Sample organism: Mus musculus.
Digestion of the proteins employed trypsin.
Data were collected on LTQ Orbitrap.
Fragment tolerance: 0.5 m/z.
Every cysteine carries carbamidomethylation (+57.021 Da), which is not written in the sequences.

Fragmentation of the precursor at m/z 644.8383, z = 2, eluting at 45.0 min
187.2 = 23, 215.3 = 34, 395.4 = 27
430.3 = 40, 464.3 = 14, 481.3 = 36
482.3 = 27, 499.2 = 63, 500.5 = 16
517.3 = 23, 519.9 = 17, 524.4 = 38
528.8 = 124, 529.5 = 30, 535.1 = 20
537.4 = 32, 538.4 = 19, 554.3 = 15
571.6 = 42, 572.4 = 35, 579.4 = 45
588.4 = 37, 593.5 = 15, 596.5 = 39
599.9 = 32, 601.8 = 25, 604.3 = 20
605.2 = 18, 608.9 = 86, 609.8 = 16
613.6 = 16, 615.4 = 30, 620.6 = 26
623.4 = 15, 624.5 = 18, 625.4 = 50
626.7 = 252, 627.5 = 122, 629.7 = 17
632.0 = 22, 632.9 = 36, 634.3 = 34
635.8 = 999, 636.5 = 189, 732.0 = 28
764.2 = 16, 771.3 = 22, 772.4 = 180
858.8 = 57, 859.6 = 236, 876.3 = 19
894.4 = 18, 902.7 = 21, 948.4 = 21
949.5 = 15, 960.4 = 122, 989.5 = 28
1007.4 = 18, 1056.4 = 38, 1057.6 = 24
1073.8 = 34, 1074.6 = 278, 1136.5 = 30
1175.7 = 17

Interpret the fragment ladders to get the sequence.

For the precursor at m/z 644.8383 in charge state 2+, the neutral mass is 1287.662 Da.

y ladder, read from the C-terminal end, beginning with water plus a proton (19.018):
y 395.4: +376.4 = residues not identified by this step
y 524.4: +129.0 = E
y 625.4: +101.0 = T
y 772.4: +147.0 = F
y 859.6: +87.2 = S
y 960.4: +100.8 = T
y 1074.6: +114.2 = N
Remaining mass between the last y ion and MH+: 214.1 = maybe D + V, or L/I + T; order not shown

b ladder, read from the N-terminal end, beginning with a proton (1.007):
b2 215.3: +214.3 = maybe D + V, or L/I + T; order not shown
b4 430.3: +215.0 = maybe K/Q + S, or N + T; order not shown
b5 517.3: +87.0 = S
b 1136.5: +619.2 = residues not identified by this step
Subtract the last b ion from the whole peptide (MH+, less water): 134.2 = residues not identified by this step

Given the precursor mass, the b ion at 1136.5 and the y ion at 395.4 break bonds that are 242.2 apart: maybe E + L/I, or K/Q + N; order not shown

From these steps alone: [214.3 Da]NTSFTE[242.2 Da][134.2 Da].

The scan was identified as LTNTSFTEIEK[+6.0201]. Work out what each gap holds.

LT weighs 214.132, for the gap of 214.3.
IE weighs 242.127, for the gap of 242.2.
K[+6.0201] weighs 134.115, for the gap of 134.2.
The whole peptide comes to 1287.665 Da, against 1287.662 measured.

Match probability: 0.99
Matched peaks: 395.4 = y3, 524.4 = y4, 625.4 = y5, 772.4 = y6, 859.6 = y7, 960.4 = y8, 1074.6 = y9, 588.4 = y10^2, 215.3 = b2, 430.3 = b4, 517.3 = b5, 1136.5 = b10, 528.8 = y9-18^2, 989.5 = b9-18, 187.2 = a2, 635.8 = parent-18^2